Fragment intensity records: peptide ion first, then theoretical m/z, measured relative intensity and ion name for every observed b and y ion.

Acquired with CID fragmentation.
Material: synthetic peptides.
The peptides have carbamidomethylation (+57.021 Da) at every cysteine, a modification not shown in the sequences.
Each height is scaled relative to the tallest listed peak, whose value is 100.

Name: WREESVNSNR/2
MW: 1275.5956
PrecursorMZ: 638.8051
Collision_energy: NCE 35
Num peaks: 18
289.1619 4 y2
343.1877 27 b2
344.6561 6 b5 2+
376.1939 8 y3
472.2303 17 b3
490.2368 23 y4
494.7278 3 b8 2+
545.7654 19 y9 2+
589.3052 19 y5
601.2729 57 b4
676.3373 86 y6
688.3049 14 b5
787.3734 42 b6
805.3799 46 y7
901.4163 31 b7
934.4225 100 y8
988.4483 11 b8
1102.4912 36 b9

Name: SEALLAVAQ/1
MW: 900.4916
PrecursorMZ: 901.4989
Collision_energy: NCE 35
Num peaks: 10
288.1190 1 b3
388.2191 5 y4
401.2031 2 b4
501.3031 4 y5
514.2871 6 b5
585.3243 39 b6
614.3872 4 y6
684.3926 100 b7
755.4298 85 b8
814.4669 1 y8

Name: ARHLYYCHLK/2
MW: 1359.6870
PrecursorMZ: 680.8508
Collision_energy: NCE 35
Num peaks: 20
228.1455 5 b2
260.1969 6 y2
365.2044 1 b3
397.2558 7 y3
478.2885 10 b4
482.7265 6 b7 2+
551.2560 96 b8 2+
557.2864 12 y4
567.2817 3 y8 2+
607.7980 100 b9 2+
641.3518 22 b5
645.3322 3 y9 2+
720.3497 12 y5
804.4152 21 b6
883.4131 12 y6
964.4458 25 b7
996.4971 4 y7
1101.5046 27 b8
1133.5560 17 y8
1214.5887 8 b9

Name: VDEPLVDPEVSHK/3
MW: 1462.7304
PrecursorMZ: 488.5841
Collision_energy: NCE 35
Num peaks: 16
215.1026 16 b2
344.1452 10 b3
348.6874 19 y6 2+
406.2009 5 y7 2+
455.7351 4 y8 2+
470.2722 2 y4
512.2771 7 y9 2+
554.2820 3 b5
560.8035 100 y10 2+
625.3248 31 y11 2+
653.3505 2 b6
682.8383 37 y12 2+
696.3675 8 y6
768.3774 4 b7
811.3945 4 y7
910.4629 1 y8

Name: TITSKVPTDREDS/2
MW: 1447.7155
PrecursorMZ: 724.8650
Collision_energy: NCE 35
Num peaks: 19
316.1867 2 b3
403.2187 2 b4
506.2205 9 y4
523.7593 4 y9 2+
531.3137 10 b5
550.3090 2 b10 2+
567.2753 3 y10 2+
614.8303 3 b11 2+
617.7991 31 y11 2+
621.2474 1 y5
630.3821 36 b6
672.3437 39 b12 2+
674.3412 2 y12 2+
819.3479 100 y7
918.4163 40 y8
943.5095 4 b9
1046.5112 6 y9
1133.5433 4 y10
1234.5909 6 y11

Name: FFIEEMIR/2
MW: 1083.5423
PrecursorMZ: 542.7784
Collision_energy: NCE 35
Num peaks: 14
175.1190 3 y1
288.2030 4 y2
295.1441 41 b2
395.7100 5 y6 2+
408.2282 11 b3
419.2435 6 y3
469.2442 3 y7 2+
548.2861 7 y4
666.3134 3 b5
677.3287 43 y5
790.4128 100 y6
797.3538 3 b6
910.4379 5 b7
937.4811 4 y7

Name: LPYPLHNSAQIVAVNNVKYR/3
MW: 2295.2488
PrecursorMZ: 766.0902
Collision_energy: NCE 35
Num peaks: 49
338.1823 6 y2
340.1979 2 y5 2+
374.2074 7 b3
397.2194 2 y6 2+
446.7536 4 y7 2+
461.7427 2 b8 2+
466.2773 9 y3
471.2602 3 b4
482.2722 9 y8 2+
497.2613 2 b9 2+
531.8063 9 y9 2+
561.2905 43 b10 2+
565.3456 7 y4
584.3442 2 b5
588.3484 5 y10 2+
617.8326 26 b11 2+
652.3777 3 y11 2+
667.3668 12 b12 2+
679.3886 11 y5
687.8962 2 y12 2+
702.8853 13 b13 2+
721.4032 6 b6
731.4122 6 y13 2+
752.4196 2 b14 2+
788.4337 11 y14 2+
793.4315 27 y6
809.4410 2 b15 2+
835.4461 2 b7
856.9632 17 y15 2+
866.4625 3 b16 2+
892.4999 22 y7
913.5052 7 y16 2+
915.9967 4 b17 2+
922.4781 2 b8
962.0316 100 y17 2+
963.5370 62 y8
980.0442 3 b18 2+
993.5153 5 b9
1043.5632 32 y18 2+
1061.5758 2 b19 2+
1062.6055 24 y9
1092.0896 3 y19 2+
1121.5739 8 b10
1175.6896 4 y10
1234.6578 6 b11
1303.7480 2 y11
1333.7263 3 b12
1374.7852 1 y12
1404.7634 1 b13

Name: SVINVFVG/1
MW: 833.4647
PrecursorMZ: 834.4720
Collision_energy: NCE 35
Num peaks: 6
414.2347 2 b4
513.3031 27 b5
535.2875 3 y5
648.3715 3 y6
660.3715 40 b6
759.4399 100 b7

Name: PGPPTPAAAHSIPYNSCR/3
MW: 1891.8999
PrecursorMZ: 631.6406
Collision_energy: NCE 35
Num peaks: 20
398.6740 20 y6 2+
449.2325 12 b10 2+
450.2347 5 b5
492.7485 17 b11 2+
536.2245 7 y4
549.2905 27 b12 2+
567.2615 7 y9 2+
602.7800 5 y10 2+
689.3617 7 b8
699.2879 5 y5
722.3435 20 y13 2+
760.3988 7 b9
772.8674 2 y14 2+
796.3406 100 y6
821.3937 59 y15 2+
869.9201 20 y16 2+
898.4308 46 y17 2+
909.4247 7 y7
996.4567 10 y8
1097.5739 2 b12

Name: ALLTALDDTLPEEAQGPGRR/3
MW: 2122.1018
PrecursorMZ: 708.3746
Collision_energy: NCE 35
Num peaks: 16
298.2125 4 b3
371.2094 1 y7 2+
399.2602 5 b4
470.2973 9 b5
548.7783 9 y10 2+
583.3813 7 b6
605.3204 2 y11 2+
655.8442 5 y12 2+
698.4083 3 b7
713.3577 3 y13 2+
770.8712 61 y14 2+
827.4132 100 y15 2+
862.9318 64 y16 2+
913.4556 95 y17 2+
914.4829 21 b9
969.9976 55 y18 2+

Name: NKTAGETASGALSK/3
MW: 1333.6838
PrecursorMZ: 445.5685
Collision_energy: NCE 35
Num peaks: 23
234.1448 3 y2
243.1452 3 b2
281.6634 10 y6 2+
301.1506 10 b6 2+
317.1819 14 y7 2+
347.2289 3 y3
351.6745 34 b7 2+
367.7058 24 y8 2+
387.1931 69 b8 2+
415.2299 3 b4
418.2660 7 y4
430.7090 62 b9 2+
459.2198 3 b10 2+
475.2875 41 y5
546.7802 7 y12 2+
551.2804 7 b12 2+
562.3195 100 y6
594.7964 7 b13 2+
601.2940 24 b6
633.3566 21 y7
702.3417 10 b7
734.4043 3 y8
773.3788 3 b8